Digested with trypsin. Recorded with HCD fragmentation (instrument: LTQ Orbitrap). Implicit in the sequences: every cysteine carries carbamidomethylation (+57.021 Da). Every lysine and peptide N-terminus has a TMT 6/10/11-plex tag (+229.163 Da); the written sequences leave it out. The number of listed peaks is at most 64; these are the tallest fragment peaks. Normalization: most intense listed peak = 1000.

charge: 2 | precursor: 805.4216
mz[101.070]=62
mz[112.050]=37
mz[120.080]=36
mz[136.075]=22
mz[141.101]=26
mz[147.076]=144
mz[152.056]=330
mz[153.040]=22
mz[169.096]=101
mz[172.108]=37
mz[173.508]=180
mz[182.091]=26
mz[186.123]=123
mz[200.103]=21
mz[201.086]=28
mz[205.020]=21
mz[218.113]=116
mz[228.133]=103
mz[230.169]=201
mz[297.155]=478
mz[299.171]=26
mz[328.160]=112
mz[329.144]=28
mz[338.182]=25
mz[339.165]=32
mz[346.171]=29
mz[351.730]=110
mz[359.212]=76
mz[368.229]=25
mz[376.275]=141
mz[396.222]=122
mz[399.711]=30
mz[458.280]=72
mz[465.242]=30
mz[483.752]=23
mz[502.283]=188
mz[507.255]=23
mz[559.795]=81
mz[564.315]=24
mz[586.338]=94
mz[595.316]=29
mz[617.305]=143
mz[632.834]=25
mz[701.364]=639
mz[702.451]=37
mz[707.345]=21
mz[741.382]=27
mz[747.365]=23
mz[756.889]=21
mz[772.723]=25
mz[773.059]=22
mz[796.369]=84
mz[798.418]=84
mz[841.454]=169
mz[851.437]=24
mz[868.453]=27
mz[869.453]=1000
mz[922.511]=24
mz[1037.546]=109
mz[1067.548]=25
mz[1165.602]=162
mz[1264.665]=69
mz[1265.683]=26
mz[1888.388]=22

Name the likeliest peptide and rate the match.
EVQDPAPAQVQAQ (0.99)

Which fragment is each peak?
101.070  immonium Q
141.101  PA-CO internal
147.076  y1
169.096  PA internal
200.103  y2-H2O
201.086  y2-NH3
218.113  y2
228.133  VQ internal
230.169  cleaved tag
297.155  PAQ internal
299.171  AQV internal
328.160  y3-H2O
329.144  y3-NH3
346.171  y3
359.212  b1
396.222  PAQV internal
458.280  b2
465.242  PAPAQ internal
564.315  PAPAQV internal
586.338  b3
595.316  PAQVQA internal
701.364  b4
741.382  y7
798.418  b5
841.454  a6
851.437  b6-H2O
869.453  b6
1037.546  b8
1165.602  b9
1264.665  b10

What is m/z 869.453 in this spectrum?
The ion at m/z 869.453 is b6, corresponding to the first 6 residues (EVQDPA), charge 1+.

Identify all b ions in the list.
b1, b2, b3, b4, b5, b6, b8, b9 and b10.